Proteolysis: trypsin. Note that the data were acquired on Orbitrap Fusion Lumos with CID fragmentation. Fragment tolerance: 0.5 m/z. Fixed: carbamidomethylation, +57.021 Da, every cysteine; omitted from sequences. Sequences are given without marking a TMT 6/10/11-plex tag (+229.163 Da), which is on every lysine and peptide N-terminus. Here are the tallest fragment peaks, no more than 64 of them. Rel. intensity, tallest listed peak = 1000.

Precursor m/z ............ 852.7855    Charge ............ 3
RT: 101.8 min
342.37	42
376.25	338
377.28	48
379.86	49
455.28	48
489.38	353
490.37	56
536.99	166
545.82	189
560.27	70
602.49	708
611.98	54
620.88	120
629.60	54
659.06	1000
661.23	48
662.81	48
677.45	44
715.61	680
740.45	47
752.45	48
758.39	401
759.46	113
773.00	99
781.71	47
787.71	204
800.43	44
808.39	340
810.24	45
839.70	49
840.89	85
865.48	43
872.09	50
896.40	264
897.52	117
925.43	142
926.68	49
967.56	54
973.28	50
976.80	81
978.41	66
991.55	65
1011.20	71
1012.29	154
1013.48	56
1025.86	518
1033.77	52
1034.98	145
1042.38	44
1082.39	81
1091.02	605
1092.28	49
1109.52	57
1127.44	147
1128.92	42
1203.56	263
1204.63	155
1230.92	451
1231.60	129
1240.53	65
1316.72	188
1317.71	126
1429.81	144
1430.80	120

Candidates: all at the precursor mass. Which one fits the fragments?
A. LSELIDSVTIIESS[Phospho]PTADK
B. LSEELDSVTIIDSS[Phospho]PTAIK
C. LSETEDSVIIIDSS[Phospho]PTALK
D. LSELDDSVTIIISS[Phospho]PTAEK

Candidate C: LSETEDSVIIIDSS[Phospho]PTALK. b and y ions matched to peaks: 1 for A, 15 for B, 17 for C and 3 for D.

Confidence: 0.95
Ion assignments: 376.25 y1+ | 377.28 y1+ isotope | 379.86 y5++ | 489.38 y2+ | 490.37 y2+ isotope | 545.82 b8++ | 560.27 y3+ | 602.49 b9++ | 620.88 y9++ | 659.06 b10++ | 661.23 y4+ | 677.45 y10++ | 715.61 b11++ | 740.45 y5-H2O+ | 758.39 y5+ | 759.46 y5+ isotope | 773.00 b12++ | 925.43 y6+ | 991.55 b7+ | 1012.29 y7+ | 1013.48 y7+ isotope | 1034.98 b17++ | 1082.39 b18-H2O++ or b18-NH3++ | 1091.02 b18++ | 1109.52 y8-H2O+ | 1127.44 y8+ | 1203.56 b9+ | 1204.63 b9+ isotope | 1240.53 y9+ | 1316.72 b10+ | 1317.71 b10+ isotope | 1429.81 b11+ | 1430.80 b11+ isotope